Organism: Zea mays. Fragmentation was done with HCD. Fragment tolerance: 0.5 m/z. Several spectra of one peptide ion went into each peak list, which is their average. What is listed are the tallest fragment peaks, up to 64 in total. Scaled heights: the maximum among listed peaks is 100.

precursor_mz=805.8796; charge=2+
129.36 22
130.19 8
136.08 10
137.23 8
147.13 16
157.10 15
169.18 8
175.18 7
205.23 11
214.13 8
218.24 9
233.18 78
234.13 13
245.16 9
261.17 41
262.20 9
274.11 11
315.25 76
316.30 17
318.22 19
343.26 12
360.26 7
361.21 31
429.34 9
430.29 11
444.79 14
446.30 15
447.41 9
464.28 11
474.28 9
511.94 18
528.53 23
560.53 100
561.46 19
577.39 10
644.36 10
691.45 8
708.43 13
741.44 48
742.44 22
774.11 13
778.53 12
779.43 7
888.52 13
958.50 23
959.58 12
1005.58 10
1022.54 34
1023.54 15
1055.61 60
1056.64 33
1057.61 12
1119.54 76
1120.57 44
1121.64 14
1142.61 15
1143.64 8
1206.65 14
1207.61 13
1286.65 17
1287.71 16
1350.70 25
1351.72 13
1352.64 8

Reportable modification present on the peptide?
Yes. To report: oxidation on M8.

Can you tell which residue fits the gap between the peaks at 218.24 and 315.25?
The interval measures 97.01 and matches proline (P), residue mass 97.05.

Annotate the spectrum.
{"y(1)": 147.13, "y(2)": 218.24, "y(3)": 315.25, "y(4)": 430.29, "y(5)": 577.39, "y(6)": 691.45, "y(7)": 778.53, "y(9)": 1022.54, "y(9)²⁺": 511.94, "y(10)": 1119.54, "y(10)²⁺": 560.53, "y(11)": 1206.65, "y(13)": 1350.70, "b(2)": 261.17, "b(3)": 318.22, "b(5)-H2O": 474.28, "a(2)": 233.18, "a(5)": 464.28, "y(7) 13C": 779.43, "y(9) 13C": 1023.54, "y(10) 13C": 1120.57, "y(11) 13C": 1207.61, "y(13) 13C": 1351.72}

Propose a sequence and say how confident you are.
#1 IFGSSPPM(ox)SNFDPAK (confidence 99%)

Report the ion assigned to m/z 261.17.
The annotation at m/z 261.17 is b(2), which stands for the first 2 residues (IF), charge 1+.

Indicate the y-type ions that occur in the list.
y1, y2, y3, y4, y5, y6, y7, y9, y10, y11 and y13.